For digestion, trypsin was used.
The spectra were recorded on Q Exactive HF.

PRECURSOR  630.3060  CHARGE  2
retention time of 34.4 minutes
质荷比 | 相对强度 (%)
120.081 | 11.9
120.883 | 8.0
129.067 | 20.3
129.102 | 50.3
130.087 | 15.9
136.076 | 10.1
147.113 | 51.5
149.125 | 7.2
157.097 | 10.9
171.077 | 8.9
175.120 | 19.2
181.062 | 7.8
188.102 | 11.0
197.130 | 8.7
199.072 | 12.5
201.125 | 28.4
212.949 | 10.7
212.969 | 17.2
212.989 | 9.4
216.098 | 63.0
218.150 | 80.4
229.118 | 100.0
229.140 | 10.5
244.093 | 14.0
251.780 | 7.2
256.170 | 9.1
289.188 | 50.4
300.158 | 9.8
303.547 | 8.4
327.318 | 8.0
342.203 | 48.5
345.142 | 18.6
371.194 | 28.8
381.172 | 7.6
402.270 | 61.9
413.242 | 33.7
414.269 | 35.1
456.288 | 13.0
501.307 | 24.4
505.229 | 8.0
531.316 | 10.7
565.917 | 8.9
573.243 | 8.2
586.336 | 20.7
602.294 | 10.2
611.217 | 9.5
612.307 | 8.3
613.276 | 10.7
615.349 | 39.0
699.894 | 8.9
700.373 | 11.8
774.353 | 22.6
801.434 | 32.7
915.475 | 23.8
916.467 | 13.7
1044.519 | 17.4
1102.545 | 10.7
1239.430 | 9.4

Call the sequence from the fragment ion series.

The neutral mass of the precursor (m/z 630.3060, 2+) is 1258.597 Da.

The y-ion series, read from the C-terminus, with a start of 19.018 (water plus a proton):
y1 147.113: +128.095 = K
y2 218.150: +71.037 = A
y4 414.269: +196.119 = a mass that would fit P + V
y5 501.307: +87.038 = S
y6 615.349: +114.042 = N
y7 801.434: +186.085 = W
y8 915.475: +114.041 = N
y9 1044.519: +129.044 = E
The gap from the last y ion to the whole peptide (MH+) is 215.09, which corresponds to a mass that would fit N + T, or Q + S

The b ladder begins at 1.007 (a proton) and is read from the N-terminus:
b2 216.098: +215.091 = a mass that would fit N + T, or Q + S
b3 345.142: +129.044 = E

Reading, N- to C-terminus: [215.091]ENWNS[196.119]AK (unresolved stretches are given as masses).

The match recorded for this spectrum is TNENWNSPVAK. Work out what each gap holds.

215.091 = TN (calculated 215.091)
196.119 = PV (calculated 196.121)
Calculated mass 1258.594 Da; observed 1258.597 Da.

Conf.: 99%
Interpreted peaks: 147.113 = y_1, 218.150 = y_2, 414.269 = y_4, 501.307 = y_5, 615.349 = y_6, 801.434 = y_7, 915.475 = y_8, 1044.519 = y_9, 216.098 = b_2, 345.142 = b_3, 129.102 = y_1-H2O, 130.087 = y_1-NH3, 201.125 = y_2-NH3, 199.072 = b_2-NH3, 188.102 = a_2